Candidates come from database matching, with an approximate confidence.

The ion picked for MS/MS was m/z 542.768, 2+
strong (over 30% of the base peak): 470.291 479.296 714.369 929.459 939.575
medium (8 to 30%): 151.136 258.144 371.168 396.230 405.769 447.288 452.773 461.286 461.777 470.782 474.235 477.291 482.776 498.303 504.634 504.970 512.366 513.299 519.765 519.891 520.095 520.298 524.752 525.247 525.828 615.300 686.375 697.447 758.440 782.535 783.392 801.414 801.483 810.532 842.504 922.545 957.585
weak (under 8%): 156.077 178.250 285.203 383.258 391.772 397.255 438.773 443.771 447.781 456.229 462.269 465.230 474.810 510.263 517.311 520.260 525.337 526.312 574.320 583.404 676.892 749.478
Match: ARYSHVSQH 0.99
Molecular formula: C46H69N17O14
Theoretical neutral mass: 1083.5210 Da
Share of listed intensity explained: 19%
Cleavages seen: 3 of 8
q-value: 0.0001
Precursor neutral mass: 1083.521 Da
Stretches of unproven order: A1-H5, S7-Q8
Fragment matches: y1 156.077, y3 371.168, b8-18(2+) 456.229, b8(2+) 465.230, b5 615.300, a6 686.375, b6 714.369, b7-18 783.392, b8 929.459
Looks chimeric with: KRVKANLEK [z=2] - b2 285.203, b4 512.366, y5 574.320, b5 583.404, b6 697.447, y7 801.483, b7 810.532, b8 939.575, y8 957.585

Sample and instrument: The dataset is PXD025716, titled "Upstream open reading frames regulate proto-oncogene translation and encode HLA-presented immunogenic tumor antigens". The analysed material came from Homo sapiens. HLA class I immunoaffinity purification with pan-HLA antibody W6/32 from CD34-enriched progenitor cells; peptides separated on 25 cm PepMap nano-LC column, 90 min gradient, Orbitrap Fusion Lumos, data-dependent top-speed CID, m/z 400–650. Keep in mind that nobody digested this sample with a protease before measuring it. MS/MS fragmentation: CID.